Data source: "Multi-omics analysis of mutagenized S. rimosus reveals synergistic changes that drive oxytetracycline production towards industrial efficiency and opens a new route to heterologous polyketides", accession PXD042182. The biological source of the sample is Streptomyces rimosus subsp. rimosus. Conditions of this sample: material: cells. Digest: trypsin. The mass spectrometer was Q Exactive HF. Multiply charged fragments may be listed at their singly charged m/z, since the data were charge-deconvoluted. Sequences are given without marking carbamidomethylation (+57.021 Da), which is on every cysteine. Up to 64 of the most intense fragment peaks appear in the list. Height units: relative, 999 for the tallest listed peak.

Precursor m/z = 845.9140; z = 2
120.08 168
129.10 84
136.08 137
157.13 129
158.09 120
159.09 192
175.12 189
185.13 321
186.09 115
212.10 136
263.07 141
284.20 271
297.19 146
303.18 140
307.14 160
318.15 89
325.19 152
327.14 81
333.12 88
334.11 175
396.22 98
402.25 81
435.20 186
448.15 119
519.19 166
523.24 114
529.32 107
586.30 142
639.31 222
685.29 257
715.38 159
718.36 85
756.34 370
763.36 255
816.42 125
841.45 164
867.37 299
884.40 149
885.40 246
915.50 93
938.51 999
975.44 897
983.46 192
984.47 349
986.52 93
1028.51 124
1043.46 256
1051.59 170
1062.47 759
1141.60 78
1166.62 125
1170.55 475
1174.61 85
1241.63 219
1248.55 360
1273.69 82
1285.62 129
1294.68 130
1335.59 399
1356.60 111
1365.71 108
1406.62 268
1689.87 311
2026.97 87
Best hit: ALVASWSPDSAEEATR selected as M+1
Certainty: 0.90
Modified residues: none
Calculated monoisotopic mass: 1688.8006 Da
Share of listed intensity explained: 33%
Bond coverage: 8 of 15
Order not fixed by the main ion series: A1-L2, P8-D9, S10-T15
Marked peaks: y(9)+ 975.44, y(10)+ 1062.47, y(12)+ 1335.59, y(11)+ 1248.55, b(2)+ 185.13, b(3)+ 284.20, y(13)+ 1406.62, y(7)+ 763.36, imm(W) 159.09, y(1)+ 175.12, b(7)+ 715.38, a(2)+ 157.13, y(1)-NH3+ 158.09